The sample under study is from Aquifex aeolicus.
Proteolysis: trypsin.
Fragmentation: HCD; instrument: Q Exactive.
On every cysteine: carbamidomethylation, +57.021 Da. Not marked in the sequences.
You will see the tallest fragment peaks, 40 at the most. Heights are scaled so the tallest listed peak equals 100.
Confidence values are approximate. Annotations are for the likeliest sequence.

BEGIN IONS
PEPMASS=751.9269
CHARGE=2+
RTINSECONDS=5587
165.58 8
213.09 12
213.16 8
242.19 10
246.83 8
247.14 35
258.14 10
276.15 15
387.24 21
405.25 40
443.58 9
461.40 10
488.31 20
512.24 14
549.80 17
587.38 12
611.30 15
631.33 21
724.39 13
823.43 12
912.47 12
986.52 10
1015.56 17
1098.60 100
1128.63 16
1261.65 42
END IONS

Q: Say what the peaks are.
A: 276.15 y(2) +EK, 488.31 y(4) +LV, 587.38 y(5) +V, 1098.60 y(10), 549.80 y(10)^2, 631.33 y(11)^2 +Y, 242.19 b(2) +KL, 405.25 b(3) +Y, 1015.56 b(9), 1128.63 b(10) +L, 258.14 y(2)-H2O, 387.24 b(3)-H2O, 213.09 int(PD), 213.16 int(VL), 512.24 int(PDAEV), 611.30 int(PDAEVV)

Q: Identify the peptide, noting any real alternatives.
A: KLYPDAEVVLVEK
Posterior probability: 99%

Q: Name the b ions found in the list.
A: b2, b3, b9 and b10.

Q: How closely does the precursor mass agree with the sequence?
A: The m/z calculates to 751.9269, so the error is 0.0 ppm.